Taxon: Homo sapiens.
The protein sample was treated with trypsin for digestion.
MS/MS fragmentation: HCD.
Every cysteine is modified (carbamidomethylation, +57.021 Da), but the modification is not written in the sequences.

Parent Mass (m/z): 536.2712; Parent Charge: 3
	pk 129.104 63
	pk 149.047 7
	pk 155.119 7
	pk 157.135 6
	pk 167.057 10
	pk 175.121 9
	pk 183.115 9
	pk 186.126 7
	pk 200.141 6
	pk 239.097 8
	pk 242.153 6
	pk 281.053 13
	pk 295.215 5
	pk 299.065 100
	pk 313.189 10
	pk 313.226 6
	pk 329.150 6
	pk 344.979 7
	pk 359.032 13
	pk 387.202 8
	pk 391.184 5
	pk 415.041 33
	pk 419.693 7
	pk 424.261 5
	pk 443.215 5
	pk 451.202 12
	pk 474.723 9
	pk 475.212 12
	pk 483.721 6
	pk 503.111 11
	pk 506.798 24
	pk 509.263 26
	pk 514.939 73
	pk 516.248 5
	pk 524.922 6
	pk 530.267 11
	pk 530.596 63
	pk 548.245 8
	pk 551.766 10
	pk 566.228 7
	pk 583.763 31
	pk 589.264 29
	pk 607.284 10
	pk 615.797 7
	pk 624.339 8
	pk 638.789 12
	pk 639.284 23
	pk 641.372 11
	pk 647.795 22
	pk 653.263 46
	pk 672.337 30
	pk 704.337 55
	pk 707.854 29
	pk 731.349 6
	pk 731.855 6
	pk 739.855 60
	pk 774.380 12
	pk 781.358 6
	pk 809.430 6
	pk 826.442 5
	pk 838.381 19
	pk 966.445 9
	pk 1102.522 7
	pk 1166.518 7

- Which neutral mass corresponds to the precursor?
  1605.792 Da, where the mass equals 3 times (m/z − 1.00728).

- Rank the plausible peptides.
  KALQAEQGKSDM[+15.9949]ER [0.99]

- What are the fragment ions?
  [(175.121, "y1"), (183.115, "b2-NH3"), (186.126, "internal GK"), (200.141, "b2"), (242.153, "internal LQ"), (295.215, "b3-H2O"), (313.189, "internal ALQ"), (313.226, "b3"), (329.150, "internal QAE"), (387.202, "y3-CH4SO"), (391.184, "y6(2+)"), (419.693, "y7(2+)"), (424.261, "b4-NH3"), (451.202, "y3"), (474.723, "y8-H2O(2+)"), (475.212, "y8-NH3(2+)"), (483.721, "y8(2+)"), (514.939, "prec-CH4SO(3+)"), (516.248, "y9-CH4SO(2+)"), (530.267, "prec-H2O(3+)"), (530.596, "prec-NH3(3+)"), (548.245, "y9(2+)"), (551.766, "y10-CH4SO(2+)"), (566.228, "y4"), (583.763, "y10(2+)"), (589.264, "y5-CH4SO"), (615.797, "y11-CH4SO(2+)"), (624.339, "b6-NH3"), (638.789, "y11-H2O(2+)"), (639.284, "y11-NH3(2+)"), (641.372, "b6"), (647.795, "y11(2+)"), (653.263, "y5"), (672.337, "y12-CH4SO(2+)"), (704.337, "y12(2+)"), (707.854, "y13-CH4SO(2+)"), (731.349, "y13-NH3(2+)"), (731.855, "y13-NH3(2+) isotope"), (739.855, "y13(2+)"), (774.380, "y7-CH4SO"), (781.358, "y6"), (809.430, "b8-NH3"), (826.442, "b8"), (838.381, "y7"), (966.445, "y8"), (1102.522, "y10-CH4SO"), (1166.518, "y10")]